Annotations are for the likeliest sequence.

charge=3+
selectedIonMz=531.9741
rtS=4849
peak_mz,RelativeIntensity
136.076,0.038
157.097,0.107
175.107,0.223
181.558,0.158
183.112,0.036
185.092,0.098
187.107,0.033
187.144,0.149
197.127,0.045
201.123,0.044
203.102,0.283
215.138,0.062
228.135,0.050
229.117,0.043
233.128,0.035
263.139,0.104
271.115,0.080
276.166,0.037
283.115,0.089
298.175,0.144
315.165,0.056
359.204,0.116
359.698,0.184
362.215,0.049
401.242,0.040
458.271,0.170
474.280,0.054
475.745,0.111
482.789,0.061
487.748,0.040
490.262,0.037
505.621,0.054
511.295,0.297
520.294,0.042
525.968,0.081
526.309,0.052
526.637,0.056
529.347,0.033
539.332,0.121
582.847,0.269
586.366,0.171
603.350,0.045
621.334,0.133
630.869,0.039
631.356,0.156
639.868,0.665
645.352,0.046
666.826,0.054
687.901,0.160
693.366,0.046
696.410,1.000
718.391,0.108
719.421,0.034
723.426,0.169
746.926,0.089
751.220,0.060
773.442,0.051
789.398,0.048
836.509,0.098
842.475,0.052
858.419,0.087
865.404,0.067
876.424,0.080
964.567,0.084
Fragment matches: 175.11 (a2), 183.11 (SL-H2O internal), 185.09 (b2-H2O), 187.14 (TL-CO internal), 197.13 (TL-H2O internal), 201.12 (SL internal), 203.10 (b2), 215.14 (TL internal), 228.14 (LN internal), 298.18 (b3-H2O), 315.17 (LNS internal), 362.22 (y6 2+), 474.28 (y8-NH3 2+), 482.79 (y8 2+), 525.97 (prec-H2O 3+), 529.35 (y4), 539.33 (y9 2+), 582.85 (y10 2+), 586.37 (y5), 630.87 (y11-H2O 2+), 631.36 (y11-NH3 2+), 639.87 (y11 2+), 645.35 (b12-NH3 2+), 687.90 (y12-NH3 2+), 696.41 (y12 2+), 723.43 (y6), 746.93 (y13 2+), 836.51 (y7), 964.57 (y8)
Assignment: TTLNSLQLHGLQLR
Estimated probability: 0.99
Molecular formula: C69H120N22O21
Calculated mass: 1592.8998 Da
Intensity explained: 62%
Backbone bonds with an ion: 10 of 13
Source protein: RNA cytosine C(5)-methyltransferase NSUN2 (Nsun2, Q1HFZ0)
Residues: 288-301
Observed mass: 1592.900 Da
Termini: one end was not made by the enzyme
Stretches of unproven order: L11-R14

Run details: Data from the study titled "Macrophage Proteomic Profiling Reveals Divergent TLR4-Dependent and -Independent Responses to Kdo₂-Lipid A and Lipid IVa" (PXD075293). Species sampled: Mus musculus. Recorded for this sample: strain: immortalized bone-marrow-derived macrophages (iBMDM); material: cells; genotype: wild type; treatment: Pam3CSK4 priming then transfected Kdo2-lipid A (double stimulation); time: 6 h priming then 24 h transfection. The protein sample was treated with trypsin for digestion. These are HCD spectra acquired on LTQ Orbitrap Elite.